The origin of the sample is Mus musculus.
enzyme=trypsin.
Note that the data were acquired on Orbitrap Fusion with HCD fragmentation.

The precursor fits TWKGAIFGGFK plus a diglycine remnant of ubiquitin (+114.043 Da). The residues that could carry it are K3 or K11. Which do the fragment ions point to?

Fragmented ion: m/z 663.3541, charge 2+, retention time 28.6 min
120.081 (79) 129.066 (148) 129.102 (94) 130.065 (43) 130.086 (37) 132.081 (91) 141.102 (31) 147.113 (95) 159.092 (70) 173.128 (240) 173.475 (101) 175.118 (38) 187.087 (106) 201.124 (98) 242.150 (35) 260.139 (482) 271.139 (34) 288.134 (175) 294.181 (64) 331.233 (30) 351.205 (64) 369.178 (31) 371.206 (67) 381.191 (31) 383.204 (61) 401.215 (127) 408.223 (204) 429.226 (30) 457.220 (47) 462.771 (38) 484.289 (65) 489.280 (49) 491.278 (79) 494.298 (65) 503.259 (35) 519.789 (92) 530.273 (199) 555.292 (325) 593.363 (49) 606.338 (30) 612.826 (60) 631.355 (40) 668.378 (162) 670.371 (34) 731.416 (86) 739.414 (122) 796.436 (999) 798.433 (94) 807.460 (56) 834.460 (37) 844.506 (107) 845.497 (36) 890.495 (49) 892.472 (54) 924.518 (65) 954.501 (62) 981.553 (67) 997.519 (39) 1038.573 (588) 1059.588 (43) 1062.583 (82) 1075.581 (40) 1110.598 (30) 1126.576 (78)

Agreement with b3 at 530.273, y5 at 555.292 and y8 at 796.436 is found for K3 but not for K11. The position is K3, as in TWK(+114.04)GAIFGGFK.

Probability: 99%
Ion assignments: 147.113 is y1, 294.181 is y2, 351.205 is y3, 408.223 is y4, 555.292 is y5, 668.378 is y6, 739.414 is y7, 796.436 is y8, 1038.573 is y9, 519.789 is y9 2+, 612.826 is y10 2+, 288.134 is b2, 530.273 is b3, 129.102 is y1-H2O, 130.086 is y1-NH3, 260.139 is a2, 129.066 is int. GA, 242.150 is int. GAI, 371.206 is int. K(+114.04)GA, 429.226 is int. WK(+114.04), 484.289 is int. K(+114.04)GAI, 120.081 is imm(F), 159.092 is imm(W)